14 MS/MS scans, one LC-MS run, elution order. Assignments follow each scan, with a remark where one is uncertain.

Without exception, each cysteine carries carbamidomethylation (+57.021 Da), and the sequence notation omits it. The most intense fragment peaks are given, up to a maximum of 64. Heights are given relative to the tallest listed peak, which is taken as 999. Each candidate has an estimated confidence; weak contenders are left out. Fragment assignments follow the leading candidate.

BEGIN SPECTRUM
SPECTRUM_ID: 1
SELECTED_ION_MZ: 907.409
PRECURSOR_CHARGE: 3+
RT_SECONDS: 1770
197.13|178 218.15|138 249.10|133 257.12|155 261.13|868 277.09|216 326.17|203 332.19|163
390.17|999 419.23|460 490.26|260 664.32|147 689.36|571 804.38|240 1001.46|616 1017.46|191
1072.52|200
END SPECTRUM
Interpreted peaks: 218.15 = y2 +AK | 332.19 = y3 +N | 419.23 = y4 +S | 490.26 = y5 +A | 689.36 = y7 +AQ | 804.38 = y8 +D | 261.13 = b2 +LM(+15.99) | 390.17 = b3 +E | 1001.46 = y11-H3PO4 | 1072.52 = y12-H3PO4 | 197.13 = b2-CH4SO | 326.17 = b3-CH4SO | 257.12 = int. QQ | 277.09 = int. M(+15.99)E
Ranking: {"LM(+15.99)EIAQQQHAQQQAGS(+79.97)ADAQASNAK": 0.90}

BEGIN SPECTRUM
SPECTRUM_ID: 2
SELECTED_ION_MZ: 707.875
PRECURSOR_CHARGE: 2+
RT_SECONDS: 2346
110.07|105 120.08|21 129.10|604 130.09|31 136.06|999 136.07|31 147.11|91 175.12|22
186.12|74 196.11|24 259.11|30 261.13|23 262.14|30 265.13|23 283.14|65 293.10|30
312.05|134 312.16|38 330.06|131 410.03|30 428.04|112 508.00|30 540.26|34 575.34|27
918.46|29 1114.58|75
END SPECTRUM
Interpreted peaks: 147.11 = y1 +K | 262.14 = y2 +D | 575.34 = y5 +VTL | 918.46 = y8 +DVE | 1114.58 = y10 +PV | 129.10 = y1-H2O | 130.09 = y1-NH3 | 283.14 = b3-H2O
Ranking: {"DGKPVDVEVTLDK": 0.90}

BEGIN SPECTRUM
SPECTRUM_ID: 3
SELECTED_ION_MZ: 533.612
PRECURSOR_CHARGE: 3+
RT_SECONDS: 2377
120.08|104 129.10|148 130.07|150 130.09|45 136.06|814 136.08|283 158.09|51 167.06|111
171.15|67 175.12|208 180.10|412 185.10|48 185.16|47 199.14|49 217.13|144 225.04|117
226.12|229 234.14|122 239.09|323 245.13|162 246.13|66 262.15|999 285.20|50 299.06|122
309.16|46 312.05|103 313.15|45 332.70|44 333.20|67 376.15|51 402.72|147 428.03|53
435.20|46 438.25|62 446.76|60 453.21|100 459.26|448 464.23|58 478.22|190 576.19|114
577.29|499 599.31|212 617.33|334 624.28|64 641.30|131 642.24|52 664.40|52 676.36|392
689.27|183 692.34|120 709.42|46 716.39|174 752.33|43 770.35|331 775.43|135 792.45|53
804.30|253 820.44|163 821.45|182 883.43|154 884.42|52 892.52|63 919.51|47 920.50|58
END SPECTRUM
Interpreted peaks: 234.14 = y2 +SK | 459.26 = y4 +PQ | 617.33 = y6 +GT | 716.39 = y7 +V | 641.30 = b5 | 770.35 = b6 +E | 883.43 = b7 +I | 129.10 = y1-H2O | 130.09 = y1-NH3 | 599.31 = y6-H2O | 624.28 = b5-NH3 | 752.33 = b6-H2O
Ranking: {"KPDNWEIVGTPQSK": 0.90}
Looks chimeric with: KRPFYQVVVTDSR (3+), giving 175.12 = y1 | 262.15 = y2 | 285.20 = b2 | 478.22 = y4 | 577.29 = y5 | 676.36 = y6 | 775.43 = y7 | 820.44 = b6 | 919.51 = b7

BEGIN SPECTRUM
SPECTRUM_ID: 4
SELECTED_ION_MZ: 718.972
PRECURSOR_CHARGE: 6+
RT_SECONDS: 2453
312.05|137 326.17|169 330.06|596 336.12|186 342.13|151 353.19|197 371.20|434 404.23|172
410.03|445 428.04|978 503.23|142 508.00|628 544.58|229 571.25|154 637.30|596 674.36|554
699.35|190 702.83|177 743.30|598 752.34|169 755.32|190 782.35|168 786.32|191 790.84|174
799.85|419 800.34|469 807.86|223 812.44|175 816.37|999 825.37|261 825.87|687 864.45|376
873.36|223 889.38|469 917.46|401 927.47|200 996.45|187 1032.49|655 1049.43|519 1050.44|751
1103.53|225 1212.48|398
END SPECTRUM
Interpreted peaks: 371.20 = y3 +HSK | 637.30 = y5 +HE | 752.34 = y6 +D | 889.38 = y7 +H | 1049.43 = y8 +C | 1212.48 = y9 +Y | 743.30 = y11^2 +CL | 799.85 = y12^2 +L | 873.36 = y13^2 +M(+15.99) | 825.37 = b14^2 | 353.19 = y3-H2O | 790.84 = y12-H2O^2 | 326.17 = b3-H2O | 699.35 = b6-H2O | 812.44 = b7-H2O | 927.47 = b8-H2O | 816.37 = b14-H2O^2 | 342.13 = int. PED | 503.23 = int. HHID | 800.34 = y12^2+i
Ranking: {"ELTVHHIDHDHSNNPEDGSNWEM(+15.99)LCLYCHDHEHSK": 0.90}
Looks chimeric with: DGYADGWAQAGTAR (2+), giving 336.12 = b3 | 404.23 = y4 | 674.36 = y7 | 917.46 = y9 | 1032.49 = y10 | 1103.53 = y11

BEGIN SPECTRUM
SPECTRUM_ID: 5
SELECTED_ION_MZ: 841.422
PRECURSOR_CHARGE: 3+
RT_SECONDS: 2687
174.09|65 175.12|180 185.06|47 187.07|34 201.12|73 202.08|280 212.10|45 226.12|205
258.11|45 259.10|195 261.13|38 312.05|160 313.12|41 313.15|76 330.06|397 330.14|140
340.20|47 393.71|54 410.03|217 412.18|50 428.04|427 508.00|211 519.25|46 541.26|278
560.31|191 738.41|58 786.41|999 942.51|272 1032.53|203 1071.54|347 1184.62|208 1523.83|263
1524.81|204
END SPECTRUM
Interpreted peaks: 175.12 = y1 +R | 560.31 = y5 | 786.41 = y7 +PE | 393.71 = y7^2 | 942.51 = y9 +GV | 1071.54 = y10 +E | 1184.62 = y11 +I | 1523.83 = y14 +PNK | 1032.53 = y19^2 | 202.08 = b2 +NS | 259.10 = b3 +G | 330.14 = b4 +A | 185.06 = b2-NH3 | 313.12 = b4-NH3 | 174.09 = a2 | 187.07 = int. EG | 201.12 = int. SL | 212.10 = int. PN | 226.12 = int. PQ | 258.11 = int. GAE | 313.15 = int. PQS | 340.20 = int. PNK | 412.18 = int. PEAN | 541.26 = int. PQSLD
Ranking: {"NSGAEPQSLDPNKIEGVPEANISR": 0.90}

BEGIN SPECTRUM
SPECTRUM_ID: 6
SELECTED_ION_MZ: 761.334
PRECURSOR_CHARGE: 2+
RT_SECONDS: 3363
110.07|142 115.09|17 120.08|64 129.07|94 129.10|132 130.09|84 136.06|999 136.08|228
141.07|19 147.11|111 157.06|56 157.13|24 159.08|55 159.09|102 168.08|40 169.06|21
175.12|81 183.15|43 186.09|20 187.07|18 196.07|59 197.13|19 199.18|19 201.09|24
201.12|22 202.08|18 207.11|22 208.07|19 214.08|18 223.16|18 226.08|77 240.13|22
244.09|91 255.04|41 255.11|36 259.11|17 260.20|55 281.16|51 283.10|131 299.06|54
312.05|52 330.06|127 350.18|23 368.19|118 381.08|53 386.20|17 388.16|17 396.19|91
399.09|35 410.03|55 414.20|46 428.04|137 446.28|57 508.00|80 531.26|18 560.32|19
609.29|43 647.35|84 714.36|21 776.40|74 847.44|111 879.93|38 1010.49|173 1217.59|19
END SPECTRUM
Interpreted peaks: 147.11 = y1 +K | 260.20 = y2 +L | 446.28 = y3 +W | 560.32 = y4 +N | 647.35 = y5 +S | 776.40 = y6 +E | 847.44 = y7 +A | 1010.49 = y8 +Y | 255.04 = b2 +SS(+79.97) | 399.09 = b4 +SG | 129.10 = y1-H2O | 130.09 = y1-NH3 | 157.06 = b2-H3PO4 | 244.09 = b3-H3PO4 | 381.08 = b4-H2O | 414.20 = b5-H3PO4 | 388.16 = int. SNW | 136.08 = immonium Y | 159.09 = immonium W
Ranking: {"SS(+79.97)SGLYAESNWLK": 0.70, "S(+79.97)SSGLYAESNWLK": 0.25}

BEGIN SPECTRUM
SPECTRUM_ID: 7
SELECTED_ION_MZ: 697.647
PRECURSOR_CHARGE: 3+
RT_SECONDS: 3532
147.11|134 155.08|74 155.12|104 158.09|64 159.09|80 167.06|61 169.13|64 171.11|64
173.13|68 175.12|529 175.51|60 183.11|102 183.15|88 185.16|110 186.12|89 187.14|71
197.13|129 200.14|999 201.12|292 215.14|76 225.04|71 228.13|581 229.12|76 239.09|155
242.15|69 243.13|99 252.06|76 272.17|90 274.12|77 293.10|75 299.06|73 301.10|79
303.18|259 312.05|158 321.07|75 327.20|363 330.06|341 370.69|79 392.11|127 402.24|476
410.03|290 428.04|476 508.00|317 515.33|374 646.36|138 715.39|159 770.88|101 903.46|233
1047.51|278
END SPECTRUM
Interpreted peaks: 175.12 = y1 +R | 303.18 = y2 +Q | 402.24 = y3 +V | 515.33 = y4 +L | 646.36 = y5 +M | 228.13 = b2 +NI | 327.20 = b3 +V | 158.09 = y1-NH3 | 715.39 = y6-H3PO4 | 903.46 = y8-H3PO4 | 200.14 = a2 | 274.12 = int. LC | 321.07 = int. CC | 392.11 = int. CCA
Ranking: {"NIVLCCAAGMSTS(+79.97)MLVQR": 0.85, "NIVLCCAAGMS(+79.97)TSMLVQR": 0.10}

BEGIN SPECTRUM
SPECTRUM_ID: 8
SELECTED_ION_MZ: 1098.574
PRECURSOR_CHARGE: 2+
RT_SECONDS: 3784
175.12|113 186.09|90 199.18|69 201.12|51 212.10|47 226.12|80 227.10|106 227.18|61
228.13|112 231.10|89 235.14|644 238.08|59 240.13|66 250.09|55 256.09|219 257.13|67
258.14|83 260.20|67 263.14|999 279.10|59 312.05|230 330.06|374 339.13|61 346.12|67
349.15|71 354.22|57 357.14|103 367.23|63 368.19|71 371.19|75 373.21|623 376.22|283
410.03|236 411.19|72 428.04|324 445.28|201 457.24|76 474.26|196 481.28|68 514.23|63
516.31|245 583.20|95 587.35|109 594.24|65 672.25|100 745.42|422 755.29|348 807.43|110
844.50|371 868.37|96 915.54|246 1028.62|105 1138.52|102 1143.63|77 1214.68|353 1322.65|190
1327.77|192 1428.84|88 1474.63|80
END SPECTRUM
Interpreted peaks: 373.21 = y3 +PEK | 474.26 = y4 +T | 807.43 = y7 +YVA | 1138.52 = y10 +SED | 1322.65 = y12 +AL | 263.14 = b2 +YV | 376.22 = b3 +I | 258.14 = y2-H2O | 235.14 = a2
Ranking: {"YVIINASIALSEDYVATPEK": 0.90}

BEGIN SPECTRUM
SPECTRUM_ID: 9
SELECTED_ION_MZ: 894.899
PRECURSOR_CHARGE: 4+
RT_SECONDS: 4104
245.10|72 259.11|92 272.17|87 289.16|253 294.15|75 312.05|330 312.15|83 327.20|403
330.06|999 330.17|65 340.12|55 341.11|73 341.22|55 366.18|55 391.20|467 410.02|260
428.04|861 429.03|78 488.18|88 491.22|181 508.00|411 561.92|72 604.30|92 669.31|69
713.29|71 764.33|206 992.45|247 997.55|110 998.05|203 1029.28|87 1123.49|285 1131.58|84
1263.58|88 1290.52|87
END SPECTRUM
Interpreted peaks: 289.16 = y2 +NR | 491.22 = y4 +SD | 764.33 = y6 +CL | 992.45 = y8 +VE | 1123.49 = y9 +M
Ranking: {"GVGGDEDANMETIIYEGYGPGGTAVMVECLSDNR": 0.60}

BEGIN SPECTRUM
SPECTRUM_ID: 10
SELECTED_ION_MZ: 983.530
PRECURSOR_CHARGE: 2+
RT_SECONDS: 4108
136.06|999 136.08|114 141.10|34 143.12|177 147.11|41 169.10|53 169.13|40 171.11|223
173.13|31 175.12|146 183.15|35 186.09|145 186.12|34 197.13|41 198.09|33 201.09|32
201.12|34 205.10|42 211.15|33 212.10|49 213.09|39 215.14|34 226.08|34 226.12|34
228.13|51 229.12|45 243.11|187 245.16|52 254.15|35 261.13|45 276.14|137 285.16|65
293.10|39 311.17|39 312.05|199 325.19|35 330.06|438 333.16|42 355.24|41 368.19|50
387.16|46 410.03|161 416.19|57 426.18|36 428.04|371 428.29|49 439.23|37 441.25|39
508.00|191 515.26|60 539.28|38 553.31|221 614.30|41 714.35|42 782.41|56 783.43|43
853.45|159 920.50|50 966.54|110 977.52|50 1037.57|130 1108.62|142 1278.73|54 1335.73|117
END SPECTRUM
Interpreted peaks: 553.31 = y5 | 782.41 = y7 +TQ | 853.45 = y8 +A | 966.54 = y9 +L | 1037.57 = y10 +A | 1108.62 = y11 +A | 1278.73 = y13 +GL | 1335.73 = y14 +G | 171.11 = b2 +AV | 228.13 = b3 +G | 229.12 = y2-NH3 | 614.30 = b7-NH3 | 143.12 = a2 | 186.09 = int. AGG | 243.11 = int. GQG | 276.14 = int. GFA | 285.16 = int. VGQ | 333.16 = int. QGF
Ranking: {"AVGQGFAGGLAALATQHGINI": 0.99}

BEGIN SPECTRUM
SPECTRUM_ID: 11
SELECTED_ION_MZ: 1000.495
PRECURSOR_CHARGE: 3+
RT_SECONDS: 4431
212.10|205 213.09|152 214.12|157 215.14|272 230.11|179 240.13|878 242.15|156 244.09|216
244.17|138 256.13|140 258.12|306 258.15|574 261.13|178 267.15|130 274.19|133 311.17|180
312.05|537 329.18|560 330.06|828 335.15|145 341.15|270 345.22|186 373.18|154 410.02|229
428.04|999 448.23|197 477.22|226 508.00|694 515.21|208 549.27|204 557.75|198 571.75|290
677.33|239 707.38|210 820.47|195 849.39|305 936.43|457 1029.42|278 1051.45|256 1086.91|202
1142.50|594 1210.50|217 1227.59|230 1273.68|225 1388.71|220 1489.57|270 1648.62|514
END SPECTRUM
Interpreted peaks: 707.38 = y7 | 820.47 = y8 +L | 1273.68 = y12 | 1388.71 = y13 +D | 242.15 = b2 +LQ | 1029.42 = b7 | 515.21 = b7^2 | 1142.50 = b8 +L | 571.75 = b8^2
Ranking: {"LQQY(+79.97)REMLIADGIDPNELLSTMAAVK": 0.90}

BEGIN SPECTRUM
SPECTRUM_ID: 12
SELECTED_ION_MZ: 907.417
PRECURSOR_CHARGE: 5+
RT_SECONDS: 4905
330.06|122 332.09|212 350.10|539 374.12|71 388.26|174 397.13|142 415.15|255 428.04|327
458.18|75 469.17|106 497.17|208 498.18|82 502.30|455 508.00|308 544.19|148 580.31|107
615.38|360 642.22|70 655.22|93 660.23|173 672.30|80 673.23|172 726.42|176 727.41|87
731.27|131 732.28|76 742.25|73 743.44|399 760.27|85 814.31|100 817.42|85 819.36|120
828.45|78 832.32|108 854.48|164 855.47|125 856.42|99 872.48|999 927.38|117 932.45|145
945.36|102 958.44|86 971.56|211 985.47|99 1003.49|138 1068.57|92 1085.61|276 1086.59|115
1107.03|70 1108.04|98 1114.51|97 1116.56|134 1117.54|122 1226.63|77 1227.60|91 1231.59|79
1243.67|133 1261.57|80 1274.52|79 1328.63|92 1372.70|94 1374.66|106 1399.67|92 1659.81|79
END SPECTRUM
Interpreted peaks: 388.26 = y3 +IQK | 502.30 = y4 +N | 615.38 = y5 +L | 743.44 = y6 +Q | 872.48 = y7 +E | 971.56 = y8 +V | 1085.61 = y9 +N | 1243.67 = y11 +SA | 1372.70 = y12 +E | 958.44 = y17^2 | 350.10 = b3 +DSM(+15.99) | 497.17 = b4 +F | 660.23 = b5 +Y | 731.27 = b6 +A | 832.32 = b7 +T | 1274.52 = b11 | 726.42 = y6-NH3 | 854.48 = y7-H2O | 855.47 = y7-NH3 | 1068.57 = y9-NH3 | 1226.63 = y11-NH3 | 332.09 = b3-H2O | 642.22 = b5-H2O | 814.31 = b7-H2O | 469.17 = a4 | 374.12 = int. DEE | 415.15 = int. PDSD | 458.18 = int. M(+15.99)FY | 544.19 = int. PDSDE | 673.23 = int. PDSDEE
Ranking: {"DSM(+15.99)FYATLEEAIDAAREEFLANNPDSDEESANVEQLNIQK": 0.90}

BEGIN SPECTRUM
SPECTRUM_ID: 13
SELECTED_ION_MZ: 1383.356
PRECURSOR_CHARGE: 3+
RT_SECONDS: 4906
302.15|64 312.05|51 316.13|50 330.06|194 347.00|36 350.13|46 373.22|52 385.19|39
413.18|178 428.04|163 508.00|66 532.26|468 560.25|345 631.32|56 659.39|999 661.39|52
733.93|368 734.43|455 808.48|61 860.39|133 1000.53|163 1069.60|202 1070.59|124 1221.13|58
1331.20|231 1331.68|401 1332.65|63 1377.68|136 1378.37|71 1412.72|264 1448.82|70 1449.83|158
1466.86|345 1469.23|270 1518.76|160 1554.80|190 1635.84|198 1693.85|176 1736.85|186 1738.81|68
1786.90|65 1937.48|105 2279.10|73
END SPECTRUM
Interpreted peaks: 659.39 = y6 | 1069.60 = y10 | 1466.86 = y14 | 733.93 = y14^2 | 1221.13 = y23^2 | 1331.20 = y25^2 +GY | 1412.72 = y26^2 +Y | 1469.23 = y27^2 +I | 1518.76 = y28^2 +V | 1635.84 = y30^2 +YA | 1736.85 = y32^2 +SD | 661.39 = y12-NH3^2 | 1448.82 = y14-H2O | 1449.83 = y14-NH3 | 316.13 = b3-NH3 | 413.18 = b4-NH3 | 560.25 = b5-NH3 | 860.39 = b8-H2O | 1377.68 = p-NH3^3 | 302.15 = int. FGP | 350.13 = int. DYA | 734.43 = y14^2+i
Ranking: {"QFGPFVSDYAVIYGYSQQVSQAMDAGLRPVVDSVNAIR": 0.90}

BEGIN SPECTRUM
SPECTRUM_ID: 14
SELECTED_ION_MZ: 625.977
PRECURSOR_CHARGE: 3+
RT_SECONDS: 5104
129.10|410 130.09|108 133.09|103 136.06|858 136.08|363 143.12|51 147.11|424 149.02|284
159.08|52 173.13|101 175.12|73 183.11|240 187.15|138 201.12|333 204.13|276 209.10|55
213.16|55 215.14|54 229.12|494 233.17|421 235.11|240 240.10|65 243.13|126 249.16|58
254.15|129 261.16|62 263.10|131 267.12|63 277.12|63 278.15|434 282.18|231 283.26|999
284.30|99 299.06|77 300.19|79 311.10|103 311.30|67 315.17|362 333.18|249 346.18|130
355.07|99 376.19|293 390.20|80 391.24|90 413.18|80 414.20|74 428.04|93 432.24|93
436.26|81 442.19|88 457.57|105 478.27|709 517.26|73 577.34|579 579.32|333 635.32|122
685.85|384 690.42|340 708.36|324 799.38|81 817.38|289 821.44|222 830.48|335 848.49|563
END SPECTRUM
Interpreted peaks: 147.11 = y1 +K | 278.15 = y2 +M | 391.24 = y3 +L | 478.27 = y4 +S | 577.34 = y5 +V | 690.42 = y6 +L | 848.49 = y8 +GT | 229.12 = b2 +ID | 376.19 = b3 +F | 129.10 = y1-H2O | 130.09 = y1-NH3 | 830.48 = y8-H2O | 817.38 = b8-H3PO4 | 201.12 = a2 | 282.18 = int. LVS-H2O | 300.19 = int. LVS
Ranking: {"IDFIDSS(+79.97)GLGTLVSLMK": 0.50, "IDFIDS(+79.97)SGLGTLVSLMK": 0.50}

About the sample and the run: The analysed material came from Klebsiella pneumoniae. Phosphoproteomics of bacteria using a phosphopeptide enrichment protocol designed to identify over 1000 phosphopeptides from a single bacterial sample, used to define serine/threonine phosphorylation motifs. Sample conditions: extract: phosphopeptide enrichment. Enzyme used for proteolysis: trypsin. Acquired on TripleTOF 5600.